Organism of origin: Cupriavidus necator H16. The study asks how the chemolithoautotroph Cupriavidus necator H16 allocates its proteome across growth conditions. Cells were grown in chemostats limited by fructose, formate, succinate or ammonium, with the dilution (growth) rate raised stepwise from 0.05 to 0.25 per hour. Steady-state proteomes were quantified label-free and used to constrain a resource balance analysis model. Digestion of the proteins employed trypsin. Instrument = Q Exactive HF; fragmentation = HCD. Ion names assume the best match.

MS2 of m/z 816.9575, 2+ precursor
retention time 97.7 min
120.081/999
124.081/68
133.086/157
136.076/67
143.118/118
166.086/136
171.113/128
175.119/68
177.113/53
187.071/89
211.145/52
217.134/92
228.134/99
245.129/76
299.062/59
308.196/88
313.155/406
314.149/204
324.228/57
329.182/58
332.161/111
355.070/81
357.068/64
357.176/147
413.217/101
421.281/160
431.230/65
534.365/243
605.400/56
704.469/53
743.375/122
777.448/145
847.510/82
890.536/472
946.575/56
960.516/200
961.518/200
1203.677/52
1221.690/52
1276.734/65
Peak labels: 166.086 = y1 +F, 313.155 = y2 +F, 743.375 = y6, 1276.734 = y11, 171.113 = b2 +AV, 228.134 = b3 +G, 357.176 = b4 +E, 777.448 = b8, 890.536 = b9 +L, 1221.690 = b12 +PFS, 1203.677 = b12-H2O, 143.118 = a2, 329.182 = a4, 187.071 = int. GE, 211.145 = int. PL, 217.134 = int. PF-CO, 245.129 = int. PF, 308.196 = int. PPL, 314.149 = int. PFS-H2O, 324.228 = int. PLL, 332.161 = int. PFS, 421.281 = int. PPLL, 431.230 = int. PFSV, 534.365 = int. PPLLL, 120.081 = imm(F)
Putative peptide: AVGEPPLLLPFSVFF (99%)
Molecular formula: C83H121N15O19 | Calculated mass: 1631.8963 Da | Precursor error: +2.5 ppm | Neutral mass: 1631.900 Da | Specificity: one end was not made by the enzyme | Residues whose order the peaks leave open: A1-V2, P5-L8, P10-S12